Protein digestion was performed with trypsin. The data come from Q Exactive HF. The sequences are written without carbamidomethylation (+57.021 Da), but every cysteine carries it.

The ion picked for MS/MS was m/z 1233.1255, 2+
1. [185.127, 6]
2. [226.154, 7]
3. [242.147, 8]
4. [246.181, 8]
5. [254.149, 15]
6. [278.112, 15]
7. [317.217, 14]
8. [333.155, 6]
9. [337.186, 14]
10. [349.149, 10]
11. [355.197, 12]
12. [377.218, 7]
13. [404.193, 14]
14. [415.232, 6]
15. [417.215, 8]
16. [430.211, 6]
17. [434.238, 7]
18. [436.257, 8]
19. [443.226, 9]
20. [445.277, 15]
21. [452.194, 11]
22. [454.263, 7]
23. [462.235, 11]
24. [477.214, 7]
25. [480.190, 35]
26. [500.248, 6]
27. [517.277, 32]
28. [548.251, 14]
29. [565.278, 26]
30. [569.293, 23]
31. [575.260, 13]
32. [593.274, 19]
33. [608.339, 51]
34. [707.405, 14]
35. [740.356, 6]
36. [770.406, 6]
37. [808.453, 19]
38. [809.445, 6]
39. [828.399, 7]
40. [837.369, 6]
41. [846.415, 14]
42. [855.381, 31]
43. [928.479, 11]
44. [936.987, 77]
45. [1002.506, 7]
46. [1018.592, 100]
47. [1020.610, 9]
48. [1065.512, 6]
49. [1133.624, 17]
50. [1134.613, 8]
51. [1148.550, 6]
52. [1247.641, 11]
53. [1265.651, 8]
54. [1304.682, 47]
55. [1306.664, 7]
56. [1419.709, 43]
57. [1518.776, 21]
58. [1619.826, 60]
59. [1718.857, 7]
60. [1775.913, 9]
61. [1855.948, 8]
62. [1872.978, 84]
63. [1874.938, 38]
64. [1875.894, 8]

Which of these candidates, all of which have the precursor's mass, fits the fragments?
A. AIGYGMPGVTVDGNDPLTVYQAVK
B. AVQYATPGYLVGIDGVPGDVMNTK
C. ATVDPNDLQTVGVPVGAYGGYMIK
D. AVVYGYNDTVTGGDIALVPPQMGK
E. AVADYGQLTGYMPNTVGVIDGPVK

The answer is A, AIGYGMPGVTVDGNDPLTVYQAVK. How many b and y ions match? 21 for A, 2 for B, 0 for C, 0 for D and 2 for E.

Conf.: confident, 99%
Peak identities: b2 185.127; b3 242.147; y2 246.181; internal PGV 254.149; internal GYG 278.112; y3 317.217; internal PGVT 355.197; a5 434.238; y4 445.277; internal PGVTV 454.263; b5 462.235; a6 565.278; internal PGVTVD 569.293; b6-18 575.260; b6 593.274; y5 608.339; y6 707.405; y7 808.453; b9-18 828.399; b9 846.415; y18-17^2 928.479; y18^2 936.987; y19^2 1002.506; y9 1018.592; y10 1133.624; y12 1304.682; y13 1419.709; y14 1518.776; y15 1619.826; y17 1775.913; y18-17 1855.948; y18 1872.978